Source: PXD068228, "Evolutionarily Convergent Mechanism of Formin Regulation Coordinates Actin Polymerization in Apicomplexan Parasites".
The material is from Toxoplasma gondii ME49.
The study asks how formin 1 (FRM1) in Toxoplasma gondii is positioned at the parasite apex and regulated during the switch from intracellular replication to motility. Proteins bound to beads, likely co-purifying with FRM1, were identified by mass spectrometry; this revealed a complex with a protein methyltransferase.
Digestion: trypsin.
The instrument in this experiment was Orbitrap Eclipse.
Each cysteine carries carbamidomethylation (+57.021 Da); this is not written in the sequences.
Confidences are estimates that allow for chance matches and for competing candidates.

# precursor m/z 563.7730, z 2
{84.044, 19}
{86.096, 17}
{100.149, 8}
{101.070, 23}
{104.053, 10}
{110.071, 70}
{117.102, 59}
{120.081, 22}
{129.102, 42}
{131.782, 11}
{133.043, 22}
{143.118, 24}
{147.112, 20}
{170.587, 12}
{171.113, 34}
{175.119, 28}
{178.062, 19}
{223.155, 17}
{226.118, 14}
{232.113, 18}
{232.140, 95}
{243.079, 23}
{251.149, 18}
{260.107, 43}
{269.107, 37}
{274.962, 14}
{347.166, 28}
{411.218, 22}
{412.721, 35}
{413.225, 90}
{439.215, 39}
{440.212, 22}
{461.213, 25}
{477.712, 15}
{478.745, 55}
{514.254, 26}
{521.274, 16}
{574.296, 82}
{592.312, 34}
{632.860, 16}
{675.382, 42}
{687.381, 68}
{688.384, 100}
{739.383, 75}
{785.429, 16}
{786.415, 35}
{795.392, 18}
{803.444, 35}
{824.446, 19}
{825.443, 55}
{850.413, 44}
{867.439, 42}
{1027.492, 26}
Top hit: VCQFANM(ox)LK - 99%
Molecular formula: C48H79N13O14S2; Explained intensity: 29%; Source protein: Acetyl-coenzyme A synthetase (TGME49_266640, A0A125YT21); Position in protein: 174-182; Taxon: Toxoplasma gondii; Order not fixed by the main ion series: V1-C2, N6-L8
Peak annotations: {"84.044": "immonium Q-NH3", "86.096": "immonium L/I", "101.070": "immonium Q", "104.053": "immonium M", "120.081": "immonium F", "129.102": "y1-H2O", "133.043": "immonium C(cam)", "147.112": "y1", "232.113": "a2", "260.107": "b2", "521.274": "y4", "592.312": "y5", "675.382": "y6-CH4SO", "739.383": "y6", "803.444": "y7-CH4SO", "850.413": "y7-NH3", "867.439": "y7"}